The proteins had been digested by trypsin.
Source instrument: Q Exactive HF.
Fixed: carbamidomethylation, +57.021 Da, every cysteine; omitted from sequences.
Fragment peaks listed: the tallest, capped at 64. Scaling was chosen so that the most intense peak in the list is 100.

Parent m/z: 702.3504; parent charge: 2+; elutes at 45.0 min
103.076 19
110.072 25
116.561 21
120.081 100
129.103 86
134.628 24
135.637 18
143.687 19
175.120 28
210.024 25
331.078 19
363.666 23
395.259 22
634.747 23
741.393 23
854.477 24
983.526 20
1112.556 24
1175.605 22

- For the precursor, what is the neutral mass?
  1402.686 Da; that is (m/z − 1.00728) times 2.

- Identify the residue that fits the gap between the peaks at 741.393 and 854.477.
  The spacing comes out at 113.084. That corresponds to leucine or isoleucine (L/I), residue mass 113.084.

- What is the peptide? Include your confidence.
    GSFEEIYKFQR (99%)

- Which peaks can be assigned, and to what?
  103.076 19 ?
110.072 25 ?
116.561 21 ?
120.081 100 Imm-F
129.103 86 ?
134.628 24 ?
135.637 18 ?
143.687 19 ?
175.120 28 y1
210.024 25 ?
331.078 19 ?
363.666 23 ?
395.259 22 ?
634.747 23 ?
741.393 23 y5
854.477 24 y6
983.526 20 y7
1112.556 24 y8
1175.605 22 ?

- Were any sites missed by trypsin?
  The chain stayed uncut after K8, which makes 1.